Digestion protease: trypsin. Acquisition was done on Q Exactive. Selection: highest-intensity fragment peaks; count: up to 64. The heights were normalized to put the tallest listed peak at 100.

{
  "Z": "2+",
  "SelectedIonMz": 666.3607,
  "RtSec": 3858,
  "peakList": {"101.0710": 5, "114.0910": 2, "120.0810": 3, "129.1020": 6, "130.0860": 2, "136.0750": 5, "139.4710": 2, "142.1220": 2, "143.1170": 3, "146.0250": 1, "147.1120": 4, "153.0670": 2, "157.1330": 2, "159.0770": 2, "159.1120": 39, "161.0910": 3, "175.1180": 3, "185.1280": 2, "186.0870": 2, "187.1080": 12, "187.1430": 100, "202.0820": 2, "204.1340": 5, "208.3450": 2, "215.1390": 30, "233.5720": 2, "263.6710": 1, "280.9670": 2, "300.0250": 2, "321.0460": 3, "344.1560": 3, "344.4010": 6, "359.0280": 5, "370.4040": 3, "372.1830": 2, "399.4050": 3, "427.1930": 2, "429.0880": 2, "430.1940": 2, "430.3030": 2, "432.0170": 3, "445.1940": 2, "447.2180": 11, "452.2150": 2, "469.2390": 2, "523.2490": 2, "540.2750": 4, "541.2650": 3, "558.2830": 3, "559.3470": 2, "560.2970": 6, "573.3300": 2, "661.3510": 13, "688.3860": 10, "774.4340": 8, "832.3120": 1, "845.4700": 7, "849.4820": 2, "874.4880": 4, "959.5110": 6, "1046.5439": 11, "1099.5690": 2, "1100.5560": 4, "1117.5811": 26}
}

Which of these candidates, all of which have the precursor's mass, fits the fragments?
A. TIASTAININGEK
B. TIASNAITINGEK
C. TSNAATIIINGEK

B. Matches (b and y ions) = 7 for A, 11 for B and 3 for C.

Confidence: 0.99
Peak labels: 147.11 -> y1 +K | 447.22 -> y4 +NGE | 560.30 -> y5 +I | 661.35 -> y6 +T | 774.43 -> y7 +I | 845.47 -> y8 +A | 959.51 -> y9 +N | 1046.54 -> y10 +S | 1117.58 -> y11 +A | 215.14 -> b2 +TI | 558.28 -> b6 | 129.10 -> y1-H2O | 130.09 -> y1-NH3 | 430.19 -> y4-NH3 | 1099.57 -> y11-H2O | 1100.56 -> y11-NH3 | 469.24 -> b5-H2O | 540.28 -> b6-H2O | 541.27 -> b6-NH3 | 187.14 -> a2 | 157.13 -> IA-CO internal | 159.08 -> AS internal | 185.13 -> IA internal | 186.09 -> NA internal | 202.08 -> SN internal | 344.16 -> ASNA internal